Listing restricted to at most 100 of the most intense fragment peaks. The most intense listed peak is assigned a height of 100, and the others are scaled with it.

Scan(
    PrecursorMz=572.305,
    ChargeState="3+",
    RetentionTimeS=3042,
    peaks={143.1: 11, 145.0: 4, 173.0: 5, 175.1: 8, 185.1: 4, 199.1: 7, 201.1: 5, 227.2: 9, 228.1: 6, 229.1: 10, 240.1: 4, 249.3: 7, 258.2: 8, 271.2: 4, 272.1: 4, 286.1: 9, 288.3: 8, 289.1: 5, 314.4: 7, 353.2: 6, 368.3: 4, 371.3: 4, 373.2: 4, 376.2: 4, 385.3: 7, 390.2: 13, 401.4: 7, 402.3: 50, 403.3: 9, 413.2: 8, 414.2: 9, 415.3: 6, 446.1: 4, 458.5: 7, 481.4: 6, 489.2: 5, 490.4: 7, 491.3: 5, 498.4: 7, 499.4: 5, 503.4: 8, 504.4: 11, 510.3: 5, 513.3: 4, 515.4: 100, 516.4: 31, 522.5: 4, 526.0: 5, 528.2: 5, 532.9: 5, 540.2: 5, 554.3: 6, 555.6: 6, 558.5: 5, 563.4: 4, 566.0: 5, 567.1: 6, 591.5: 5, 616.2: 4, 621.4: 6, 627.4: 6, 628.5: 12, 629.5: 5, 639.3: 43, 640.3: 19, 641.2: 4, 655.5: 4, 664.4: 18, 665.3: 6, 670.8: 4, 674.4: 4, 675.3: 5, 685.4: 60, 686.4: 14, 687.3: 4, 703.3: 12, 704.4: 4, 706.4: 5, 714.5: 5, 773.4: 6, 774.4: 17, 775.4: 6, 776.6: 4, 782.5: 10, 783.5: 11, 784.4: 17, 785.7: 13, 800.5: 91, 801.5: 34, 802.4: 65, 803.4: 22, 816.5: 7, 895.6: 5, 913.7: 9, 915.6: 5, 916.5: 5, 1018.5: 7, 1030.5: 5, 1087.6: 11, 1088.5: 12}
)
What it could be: {"VPDTPEYIDGLINLR": "99%"}
Chemical formula: C77H123N19O25
Protein: CheW protein (Ccel_2099, B8I411)
Protein positions: 34-48
Organism: Ruminiclostridium cellulolyticum
Precursor neutral mass: 1713.893 Da
Residues the ladder does not order: V1-T4
Explained peaks: y1 (175.1), y2-17 (271.2), y2 (288.3), y3 (402.3), y3+i (403.3), b4 (413.2), y4-17 (498.4), b5 (510.3), y4 (515.4), y4+i (516.4), b6-18 (621.4), y5 (628.5), y5+i (629.5), b6 (639.3), b6+i (640.3), y6 (685.4), y6+i (686.4), y7-18 (782.5), b7-18 (784.4), y7 (800.5), y7+i (801.5), b7 (802.4), b7+i (803.4), y8 (913.7), b8 (915.6), b9 (1030.5), b10 (1087.6)

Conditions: A four-species synthetic wetland community (cellulolytic fermenter, sulfate reducer, hydrogenotrophic and acetoclastic methanogens) was grown on cellulose for 7 days, with or without daily sulfate addition, to study cross-feeding and the response to sulfate intrusion. Experimental condition: organism: Ruminiclostridium cellulolyticum + Desulfovibrio vulgaris + Methanospirillum hungatei + Methanosaeta concilii; strain: H10 + Hildenborough + JF-1 + GP6; material: cells (quad-culture cell pellet); medium: modified VM medium with 10 g/L cellulose. enzyme=trypsin. The fragmentation method was HCD, and the measurements were made on LTQ Orbitrap Elite. Fragments were measured at unit resolution, so match them within 0.5 m/z.